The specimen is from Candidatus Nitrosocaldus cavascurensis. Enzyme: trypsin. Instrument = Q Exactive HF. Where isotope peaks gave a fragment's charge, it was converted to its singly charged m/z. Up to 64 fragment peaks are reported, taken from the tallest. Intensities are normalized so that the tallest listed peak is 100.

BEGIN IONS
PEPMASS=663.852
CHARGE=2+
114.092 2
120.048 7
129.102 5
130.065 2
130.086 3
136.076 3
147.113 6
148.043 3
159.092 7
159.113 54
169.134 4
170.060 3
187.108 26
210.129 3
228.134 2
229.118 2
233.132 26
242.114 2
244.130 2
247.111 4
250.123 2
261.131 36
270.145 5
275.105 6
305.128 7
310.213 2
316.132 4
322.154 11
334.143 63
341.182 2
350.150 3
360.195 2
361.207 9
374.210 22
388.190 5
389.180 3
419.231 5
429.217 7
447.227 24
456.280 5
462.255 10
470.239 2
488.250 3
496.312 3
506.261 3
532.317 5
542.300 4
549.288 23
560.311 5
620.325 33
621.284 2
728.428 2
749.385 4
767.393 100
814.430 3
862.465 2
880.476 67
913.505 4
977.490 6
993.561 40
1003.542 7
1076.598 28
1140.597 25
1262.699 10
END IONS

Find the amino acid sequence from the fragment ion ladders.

The 2+ precursor at m/z 663.852 corresponds to a neutral mass of 1325.689 Da.

y series, read from the C-terminus, starting from water plus a proton (19.018):
y1 147.113: +128.095 = K
y3 361.207: +214.094 = maybe D + V; order not shown
y4 462.255: +101.048 = T
y5 549.288: +87.033 = S
y6 620.325: +71.037 = A
y7 767.393: +147.068 = F
y8 880.476: +113.083 = L/I
y9 993.561: +113.085 = L/I
y10 1140.597: +147.036 = M(+15.99)
MH+ minus the last y ion: 186.10 = maybe S + V; order not shown

Reading the b ions from the N-terminus, with a proton (1.007) as the start:
b2 187.108: +186.101 = maybe S + V; order not shown
b3 334.143: +147.035 = M(+15.99)
b4 447.227: +113.084 = L/I
b5 560.311: +113.084 = L/I

Result: [gap 186.101]M[+15.9949]LLFAST[gap 214.094]K, incomplete where a mass is shown. L is written for L/I.

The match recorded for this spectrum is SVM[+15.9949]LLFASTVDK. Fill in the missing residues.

SV weighs 186.100, for the gap of 186.101.
VD weighs 214.095, for the gap of 214.094.
Peptide mass: 1325.690 Da (calculated).

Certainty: 99%
Annotated peaks:
* 147.113 = y1
* 361.207 = y3
* 462.255 = y4
* 549.288 = y5
* 620.325 = y6
* 767.393 = y7
* 880.476 = y8
* 993.561 = y9
* 1140.597 = y10
* 187.108 = b2
* 334.143 = b3
* 447.227 = b4
* 560.311 = b5
* 129.102 = y1-H2O
* 130.086 = y1-NH3
* 244.130 = y2-H2O
* 749.385 = y7-H2O
* 862.465 = y8-H2O
* 1076.598 = y10-CH4SO
* 270.145 = b3-CH4SO
* 316.132 = b3-H2O
* 429.217 = b4-H2O
* 496.312 = b5-CH4SO
* 542.300 = b5-H2O
* 159.113 = a2
* 419.231 = a4
* 532.317 = a5
* 247.111 = int(VM[+15.9949])
* 360.195 = int(VM[+15.9949]L)
* 374.210 = int(M[+15.9949]LL)